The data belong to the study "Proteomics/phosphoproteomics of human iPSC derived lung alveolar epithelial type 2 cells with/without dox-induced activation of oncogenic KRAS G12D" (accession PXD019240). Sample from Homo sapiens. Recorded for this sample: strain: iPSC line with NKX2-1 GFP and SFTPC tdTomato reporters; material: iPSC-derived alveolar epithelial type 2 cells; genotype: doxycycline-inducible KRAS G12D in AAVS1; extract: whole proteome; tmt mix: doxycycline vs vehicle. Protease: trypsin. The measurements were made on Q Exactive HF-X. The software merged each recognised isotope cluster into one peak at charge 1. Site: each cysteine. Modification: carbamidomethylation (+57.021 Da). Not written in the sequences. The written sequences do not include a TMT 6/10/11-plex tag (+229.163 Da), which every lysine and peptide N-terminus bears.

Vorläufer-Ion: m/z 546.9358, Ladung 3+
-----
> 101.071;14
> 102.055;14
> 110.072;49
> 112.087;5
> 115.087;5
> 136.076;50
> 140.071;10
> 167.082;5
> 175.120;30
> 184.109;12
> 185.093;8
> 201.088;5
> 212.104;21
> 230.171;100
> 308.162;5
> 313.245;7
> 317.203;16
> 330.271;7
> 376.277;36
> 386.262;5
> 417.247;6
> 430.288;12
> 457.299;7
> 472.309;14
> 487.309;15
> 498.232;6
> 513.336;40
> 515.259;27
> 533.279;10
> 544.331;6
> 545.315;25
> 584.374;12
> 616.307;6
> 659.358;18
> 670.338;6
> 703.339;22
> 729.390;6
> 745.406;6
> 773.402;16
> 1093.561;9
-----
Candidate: SLDNNYSTPNER
Assignment confidence: 99%
Modified residues: only the fixed ones; Monoisotopic mass: 1637.7848 Da; Mass error: +0.5 ppm; From protein: Catenin delta-1 (CTNND1, O60716); Protein's organism: Homo sapiens
Ion assignments: intact tag (230.171) | imm(Y) (136.076) | y1 (175.120) | y4 (515.259) | b3 (545.315) | y6 (703.339) | b4 (659.358) | b5 (773.402) | b1 (317.203) | imm(E) (102.055) | b2 (430.288) | a5 (745.406) | y5 (616.307) | y4-NH3 (498.232) | imm(R-NH3) (112.087)